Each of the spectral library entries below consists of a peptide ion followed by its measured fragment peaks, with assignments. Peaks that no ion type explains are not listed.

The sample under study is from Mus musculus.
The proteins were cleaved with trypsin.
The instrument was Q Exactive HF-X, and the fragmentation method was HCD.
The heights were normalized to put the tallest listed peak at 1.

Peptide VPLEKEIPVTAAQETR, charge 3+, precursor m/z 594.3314
169.134(0.409) a2, 276.167(0.230) y2, 405.205(0.125) y3, 533.267(0.299) y4, 604.305(0.595) y5, 675.342(0.501) y6,
776.390(1.000) y7, 809.485(0.151) b7, 875.459(0.147) y8, 972.510(0.279) y9
Posterior probability: 99%

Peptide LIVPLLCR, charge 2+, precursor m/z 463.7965
70.066(0.156) Imm-P, 72.081(0.299) Imm-V, 86.097(0.855) Imm-L/I, 175.119(0.128) y1, 199.181(1.000) a2, 211.144(0.088) PL internal,
227.175(0.881) b2, 301.178(0.327) y5 2+, 391.213(0.090) y3, 504.298(0.095) y4, 584.323(0.034) y5-NH3, 601.349(0.920) y5,
700.418(0.344) y6, 813.499(0.033) y7
Posterior probability: 99%

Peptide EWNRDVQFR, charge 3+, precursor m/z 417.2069
87.056(0.069) Imm-N, 88.040(0.135) Imm-D, 120.081(0.647) Imm-F, 175.119(1.000) y1, 284.635(0.169) b4-H2O 2+, 298.117(0.216) b2-H2O,
305.162(0.123) y2-NH3, 322.187(0.626) y2, 386.178(0.110) NRD internal, 410.724(0.236) y6 2+, 433.218(0.465) y3-NH3, 450.246(0.883) y3,
467.746(0.730) y7 2+, 549.314(0.117) y4, 560.787(0.199) y8 2+, 568.261(0.179) b4-H2O, 664.336(0.117) y5, 683.289(0.741) b5-H2O,
782.360(0.090) b6-H2O
Posterior probability: 99%

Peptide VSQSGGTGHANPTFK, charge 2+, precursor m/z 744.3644
129.102(0.752) y1-H2O, 130.087(0.365) y1-NH3, 147.113(0.738) y1, 159.113(0.239) a2, 187.108(0.258) b2, 216.098(0.491) SQ internal,
294.182(0.633) y2, 297.156(0.318) b3-H2O, 384.184(0.180) b4-H2O, 395.228(0.159) y3, 492.282(0.914) y4, 587.280(0.304) y12 2+,
606.325(0.491) y5, 642.805(0.724) y13-NH3 2+, 677.365(0.332) y6, 694.831(0.722) y14 2+, 735.354(0.387) precursor-H2O 2+, 814.416(0.278) y7,
871.436(0.397) y8, 972.485(0.188) y9, 996.444(0.408) b11, 1029.505(0.286) y10, 1086.530(0.603) y11, 1173.562(1.000) y12
Posterior probability: 99%